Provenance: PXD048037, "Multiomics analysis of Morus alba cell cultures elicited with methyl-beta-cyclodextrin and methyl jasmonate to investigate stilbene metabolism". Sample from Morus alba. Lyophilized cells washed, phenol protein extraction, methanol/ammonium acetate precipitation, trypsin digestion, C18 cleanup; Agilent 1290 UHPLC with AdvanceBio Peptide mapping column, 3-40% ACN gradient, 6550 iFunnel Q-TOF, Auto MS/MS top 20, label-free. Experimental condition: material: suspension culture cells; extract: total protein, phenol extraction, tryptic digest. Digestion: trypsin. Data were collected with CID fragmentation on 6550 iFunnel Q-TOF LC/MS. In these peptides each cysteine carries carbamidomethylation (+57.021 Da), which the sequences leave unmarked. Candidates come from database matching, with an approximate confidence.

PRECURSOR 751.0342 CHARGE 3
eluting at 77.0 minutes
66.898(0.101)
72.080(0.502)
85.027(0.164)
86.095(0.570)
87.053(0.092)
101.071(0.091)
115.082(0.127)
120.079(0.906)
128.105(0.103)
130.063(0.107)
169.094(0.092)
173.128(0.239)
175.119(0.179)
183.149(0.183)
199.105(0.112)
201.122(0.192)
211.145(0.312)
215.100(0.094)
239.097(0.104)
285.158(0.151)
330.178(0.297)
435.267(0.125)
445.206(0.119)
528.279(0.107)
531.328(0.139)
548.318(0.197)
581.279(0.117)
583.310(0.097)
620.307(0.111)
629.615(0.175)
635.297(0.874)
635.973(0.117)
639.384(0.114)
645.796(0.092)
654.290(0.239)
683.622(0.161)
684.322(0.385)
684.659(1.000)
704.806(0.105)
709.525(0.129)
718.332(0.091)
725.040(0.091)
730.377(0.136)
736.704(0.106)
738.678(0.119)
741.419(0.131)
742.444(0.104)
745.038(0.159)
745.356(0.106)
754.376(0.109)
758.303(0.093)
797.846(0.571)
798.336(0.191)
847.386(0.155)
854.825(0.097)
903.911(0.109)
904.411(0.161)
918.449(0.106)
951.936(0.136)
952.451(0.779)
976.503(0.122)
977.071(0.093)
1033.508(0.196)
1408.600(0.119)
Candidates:
- VTFPLVWTNTCCSHPLYR (high, 99%)
Chemical formula: C102H151N27O27S2 | Matched intensity: 56% | Backbone bonds with an ion: 9 of 17 | Neutral mass: 2250.081 Da
Peak annotations:
66.898(0.101) (?)
72.080(0.502) (Imm-V)
85.027(0.164) (?)
86.095(0.570) (Imm-L/I)
87.053(0.092) (?)
101.071(0.091) (?)
115.082(0.127) (?)
120.079(0.906) (Imm-F)
128.105(0.103) (?)
130.063(0.107) (?)
169.094(0.092) (?)
173.128(0.239) (a2)
175.119(0.179) (y1)
183.149(0.183) (internal-PL-CO)
199.105(0.112) (?)
201.122(0.192) (b2)
211.145(0.312) (internal-PL)
215.100(0.094) (?)
239.097(0.104) (?)
285.158(0.151) (?)
330.178(0.297) (b3-H2O)
435.267(0.125) (?)
445.206(0.119) (?)
528.279(0.107) (?)
531.328(0.139) (?)
548.318(0.197) (y4)
581.279(0.117) (?)
583.310(0.097) (?)
620.307(0.111) (?)
629.615(0.175) (?)
635.297(0.874) (y15(3+))
635.973(0.117) (?)
639.384(0.114) (b6-H2O)
645.796(0.092) (?)
654.290(0.239) (y10(2+))
683.622(0.161) (?)
684.322(0.385) (y16(3+))
684.659(1.000) (?)
704.806(0.105) (y11(2+))
709.525(0.129) (?)
718.332(0.091) (?)
725.040(0.091) (?)
730.377(0.136) (?)
736.704(0.106) (?)
738.678(0.119) (?)
741.419(0.131) (?)
742.444(0.104) (?)
745.038(0.159) (prec-H2O(3+))
745.356(0.106) (prec-NH3(3+))
754.376(0.109) (?)
758.303(0.093) (?)
797.846(0.571) (y12(2+))
798.336(0.191) (?)
847.386(0.155) (y13(2+))
854.825(0.097) (?)
903.911(0.109) (y14(2+))
904.411(0.161) (y14(2+) M+1)
918.449(0.106) (?)
951.936(0.136) (?)
952.451(0.779) (y15(2+))
976.503(0.122) (?)
977.071(0.093) (?)
1033.508(0.196) (?)
1408.600(0.119) (y11)